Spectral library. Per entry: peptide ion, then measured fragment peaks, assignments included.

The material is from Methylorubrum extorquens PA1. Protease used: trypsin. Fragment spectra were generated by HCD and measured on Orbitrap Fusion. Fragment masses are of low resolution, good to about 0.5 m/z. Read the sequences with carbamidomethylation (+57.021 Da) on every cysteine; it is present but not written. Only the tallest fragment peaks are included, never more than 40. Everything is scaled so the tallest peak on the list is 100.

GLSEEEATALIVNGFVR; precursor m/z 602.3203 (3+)
120.09 <14%> "Imm-F"
129.19 <7%>
136.26 <7%>
143.14 <30%> "a2"
171.14 <14%> "b2"
173.14 <11%>
175.18 <13%> "y1"
185.20 <12%>
199.07 <10%>
214.18 <8%>
227.19 <7%>
258.57 <11%>
319.07 <7%>
421.39 <7%> "y3"
426.78 <9%>
435.83 <10%> "b9-H2O^2+"
478.30 <44%> "y4"
575.25 <16%>
592.38 <90%> "y5"
593.52 <8%> "y5 13C"
599.53 <9%>
607.44 <9%> "b12^2+"
674.51 <18%> "y6-NH3"
675.36 <9%> "y6-NH3 13C"
688.82 <8%>
691.51 <100%> "y6"
692.46 <27%> "y6 13C"
700.28 <9%>
765.16 <7%>
787.62 <8%> "y7-NH3"
799.39 <7%> "b8-H2O"
804.48 <28%> "y7"
805.45 <12%> "y7 13C"
817.62 <9%>
852.46 <10%>
870.58 <14%>
888.50 <14%> "b9"
917.59 <10%> "y8"
983.52 <9%> "b10-H2O"
1001.63 <13%> "b10"
Estimated confidence: firm

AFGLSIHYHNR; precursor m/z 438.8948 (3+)
120.20 <100%> "Imm-F"
129.18 <15%>
143.17 <21%>
171.00 <16%>
171.98 <33%>
175.00 <32%> "y1"
187.01 <21%>
191.13 <34%> "a2"
201.03 <22%> "b2-H2O"
215.19 <12%>
217.13 <18%>
229.21 <12%>
244.93 <21%>
289.15 <20%> "y2"
302.07 <17%>
303.05 <18%>
315.17 <30%>
319.15 <18%>
363.80 <46%> "y5^2+ or b7^2+"
372.86 <23%>
387.72 <18%>
426.24 <16%> "y3"
429.21 <15%>
436.21 <16%> "b8-H2O^2+"
464.00 <36%> "y7^2+"
479.86 <43%>
488.74 <20%>
522.25 <14%>
526.27 <14%>
535.43 <31%>
544.30 <85%>
548.94 <51%> "y9^2+"
557.30 <25%>
584.12 <13%>
589.33 <38%> "y4 or b6"
601.86 <99%>
605.52 <12%>
726.36 <20%> "y5 or b7"
727.59 <23%>
735.08 <15%>
Estimated confidence: firm

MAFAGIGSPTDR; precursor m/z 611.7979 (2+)
120.28 <37%> "Imm-F"
129.25 <13%>
175.15 <37%> "y1 or a2"
185.19 <14%> "b2-H2O"
187.09 <11%>
199.34 <13%>
200.03 <17%>
203.21 <20%> "b2"
219.04 <13%>
276.03 <17%>
350.11 <31%> "b3"
356.09 <15%>
357.05 <16%>
393.25 <12%> "a4"
403.16 <15%> "b4-H2O"
458.61 <13%>
474.08 <12%>
477.96 <12%>
489.17 <14%>
497.18 <23%>
498.33 <13%>
503.85 <21%>
506.44 <11%>
509.31 <14%>
534.54 <11%>
540.59 <12%>
575.23 <15%> "y5"
591.37 <17%> "b6"
615.58 <11%>
632.30 <100%> "y6"
633.32 <23%> "y6 13C"
661.52 <13%>
668.37 <15%>
717.39 <12%> "b8-H2O"
745.38 <24%> "y7"
785.99 <12%>
802.45 <61%> "y8"
803.56 <33%> "y8 13C"
873.61 <12%>
1183.14 <11%>
Estimated confidence: firm

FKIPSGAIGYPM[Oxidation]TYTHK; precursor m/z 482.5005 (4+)
120.14 <15%> "Imm-F"
129.21 <18%> "y1-H2O"
130.15 <9%>
136.07 <32%> "Imm-Y"
145.07 <8%>
155.11 <8%>
157.11 <8%>
173.15 <7%>
193.19 <23%> "y3^2+"
276.15 <7%> "b2"
313.15 <10%>
360.38 <7%>
389.36 <9%> "b3"
398.20 <8%>
415.37 <15%>
438.27 <28%>
447.36 <100%> "y7^2+"
517.63 <8%>
525.61 <7%>
534.29 <11%>
557.46 <9%> "y9^2+ or b11-H2O^2+"
571.89 <8%>
582.49 <16%>
588.33 <11%>
626.25 <7%>
631.43 <7%>
649.37 <16%> "y5"
683.48 <11%> "b7-H2O"
701.55 <17%> "b7"
702.53 <12%>
719.82 <9%>
720.54 <9%>
721.46 <9%> "y13^2+"
791.55 <13%>
792.56 <8%>
796.55 <8%>
829.50 <12%>
893.49 <20%> "y7"
894.43 <16%>
895.28 <7%>
Estimated confidence: firm